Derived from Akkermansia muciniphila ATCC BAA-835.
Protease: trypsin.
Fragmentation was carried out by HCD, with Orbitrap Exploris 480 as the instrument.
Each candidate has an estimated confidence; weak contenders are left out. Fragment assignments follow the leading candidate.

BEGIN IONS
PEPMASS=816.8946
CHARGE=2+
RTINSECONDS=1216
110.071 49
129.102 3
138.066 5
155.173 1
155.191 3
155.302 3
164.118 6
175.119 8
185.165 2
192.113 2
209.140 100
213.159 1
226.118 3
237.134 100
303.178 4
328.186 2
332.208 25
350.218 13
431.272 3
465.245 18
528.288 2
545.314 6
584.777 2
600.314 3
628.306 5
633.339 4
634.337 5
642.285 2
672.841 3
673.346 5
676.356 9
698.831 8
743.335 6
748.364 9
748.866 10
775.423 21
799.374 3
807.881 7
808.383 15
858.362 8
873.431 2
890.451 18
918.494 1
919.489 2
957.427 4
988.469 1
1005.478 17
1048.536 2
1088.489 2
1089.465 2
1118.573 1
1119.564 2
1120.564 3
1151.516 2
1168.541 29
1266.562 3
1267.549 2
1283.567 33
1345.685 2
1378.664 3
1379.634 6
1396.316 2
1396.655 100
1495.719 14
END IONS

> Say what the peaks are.
* 237.13 = b2
* 209.14 = a2
* 1396.66 = y11
* 110.07 = immonium H
* 1283.57 = y10
* 1168.54 = y9
* 332.21 = b3-H2O
* 775.42 = y6
* 465.25 = b4
* 890.45 = y7
* 1005.48 = y8
* 808.38 = precursor-NH3²⁺
* 1495.72 = y12
* 350.22 = b3
* 748.87 = y12²⁺ M+1
* 676.36 = y5
* 748.36 = y12²⁺
* 698.83 = y11²⁺
* 175.12 = y1
* 858.36 = b7
* 807.88 = precursor-H2O²⁺
* 1379.63 = y11-NH3
* 743.34 = b6
* 545.31 = y4
* 628.31 = b5
* 957.43 = b8
* 303.18 = y2
* 600.31 = a5
* 431.27 = y3
* 584.78 = y9²⁺
* 642.29 = y10²⁺
* 328.19 = internal VLD
* 1151.52 = y9-NH3
* 185.17 = internal VL-CO
* 873.43 = y7-NH3
* 528.29 = y4-NH3
* 213.16 = internal VL

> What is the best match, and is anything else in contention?
HVLDYDDVMNKQR (firm, 99%)

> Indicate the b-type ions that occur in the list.
b2, b3, b4, b5, b6, b7 and b8.

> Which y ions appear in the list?
y1, y2, y3, y4, y5, y6, y7, y8, y9, y10, y11 and y12.

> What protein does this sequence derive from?
Protein translocase subunit SecA (secA, B2UPV6), residues 789 to 801.